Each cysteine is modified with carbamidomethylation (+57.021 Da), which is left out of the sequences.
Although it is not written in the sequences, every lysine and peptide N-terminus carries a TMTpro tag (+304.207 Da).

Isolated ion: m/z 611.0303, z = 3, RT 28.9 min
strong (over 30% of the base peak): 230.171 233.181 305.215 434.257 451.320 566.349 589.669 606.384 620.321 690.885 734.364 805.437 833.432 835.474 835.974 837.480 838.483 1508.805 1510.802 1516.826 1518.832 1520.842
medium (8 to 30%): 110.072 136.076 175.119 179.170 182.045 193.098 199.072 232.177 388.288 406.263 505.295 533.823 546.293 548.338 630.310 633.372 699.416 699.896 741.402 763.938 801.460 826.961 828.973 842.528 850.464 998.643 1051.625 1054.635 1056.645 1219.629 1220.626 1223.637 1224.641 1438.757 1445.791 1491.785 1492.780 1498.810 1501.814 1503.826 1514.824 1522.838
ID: EADNVKDK
Estimated probability: 0.99
Competing matches: -
Modifications: only the fixed ones; Elemental formula: C61[13C]21H138N14[15N]6O25; Calculated mass: 1830.0669 Da; Share of listed intensity explained: 31%; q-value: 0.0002; Protein match: Protein canopy homolog 2 (CNPY2, Q9Y2B0); Taxon: Homo sapiens; Observed mass: 1830.069 Da; Order not fixed by the main ion series: none
Matched peaks: 451.320 is y1; 566.349 is y2; 998.643 is y3; 606.384 is y5^2+; 699.416 is y7^2+; 434.257 is b1; 505.295 is b2; 620.321 is b3; 734.364 is b4; 833.432 is b5; 633.372 is b6^2+; 690.885 is b7^2+; 548.338 is y2-18; 406.263 is a1; 805.437 is a5; 305.215 is tag ion

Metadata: Sample details: organism: Homo sapiens; influenza A virus; strain: A549; material: cells; fraction: F14. The protease used was trypsin. Peptides were fragmented with HCD.